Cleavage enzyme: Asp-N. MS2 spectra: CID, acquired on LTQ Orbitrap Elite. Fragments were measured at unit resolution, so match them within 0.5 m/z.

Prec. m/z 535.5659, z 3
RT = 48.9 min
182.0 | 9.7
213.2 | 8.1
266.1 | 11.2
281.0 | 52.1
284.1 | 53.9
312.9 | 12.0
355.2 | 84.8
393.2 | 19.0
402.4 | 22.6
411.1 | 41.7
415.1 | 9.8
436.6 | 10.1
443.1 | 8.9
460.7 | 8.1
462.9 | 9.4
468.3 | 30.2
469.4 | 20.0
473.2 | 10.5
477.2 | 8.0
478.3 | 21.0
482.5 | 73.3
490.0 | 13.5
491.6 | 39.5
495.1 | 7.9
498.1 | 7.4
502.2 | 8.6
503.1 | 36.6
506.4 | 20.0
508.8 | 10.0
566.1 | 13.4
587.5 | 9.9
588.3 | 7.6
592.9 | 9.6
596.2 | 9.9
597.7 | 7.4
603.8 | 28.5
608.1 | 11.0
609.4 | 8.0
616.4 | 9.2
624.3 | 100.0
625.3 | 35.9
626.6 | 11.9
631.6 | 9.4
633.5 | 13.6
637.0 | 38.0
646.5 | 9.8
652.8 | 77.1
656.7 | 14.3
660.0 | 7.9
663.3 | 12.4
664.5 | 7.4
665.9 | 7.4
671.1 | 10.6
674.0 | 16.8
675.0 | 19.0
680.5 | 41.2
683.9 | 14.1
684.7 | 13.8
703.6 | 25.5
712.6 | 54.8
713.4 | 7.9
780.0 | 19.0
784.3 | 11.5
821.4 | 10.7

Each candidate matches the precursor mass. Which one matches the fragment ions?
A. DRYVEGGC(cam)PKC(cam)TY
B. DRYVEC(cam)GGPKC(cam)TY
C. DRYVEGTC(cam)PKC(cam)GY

Candidate C: DRYVEGTC(cam)PKC(cam)GY. b and y ions that find a matching peak: 6 for A, 5 for B and 12 for C.

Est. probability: 0.99
Matched peaks:
182.0	y1
624.3	y5
312.9	y5^2+
784.3	y6
443.1	y7^2+
663.3	b5
821.4	b7
411.1	b7^2+
491.6	b8^2+
603.8	b10^2+
683.9	b11^2+
712.6	b12^2+
402.4	b7-18^2+
675.0	b11-18^2+
625.3	y5 isotope